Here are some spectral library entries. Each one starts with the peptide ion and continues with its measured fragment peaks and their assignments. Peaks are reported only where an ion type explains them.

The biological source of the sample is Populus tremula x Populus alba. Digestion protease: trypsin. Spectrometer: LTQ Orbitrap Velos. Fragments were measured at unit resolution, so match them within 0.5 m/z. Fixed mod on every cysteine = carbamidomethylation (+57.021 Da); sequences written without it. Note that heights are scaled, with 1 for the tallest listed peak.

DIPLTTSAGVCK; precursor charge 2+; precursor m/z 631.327
pk 463.2 0.030 = y4 / pk 517.4 1.000 = y10(2+) / pk 613.5 0.083 = a6 / pk 621.5 0.071 = y6 /
pk 799.5 0.014 = b8 / pk 823.5 0.036 = y8 / pk 824.6 0.011 = y8 13C / pk 955.6 0.026 = b10 /
pk 956.6 0.010 = b10 13C / pk 1033.6 0.086 = y10 / pk 1034.6 0.021 = y10 13C
Chance of being right: 99%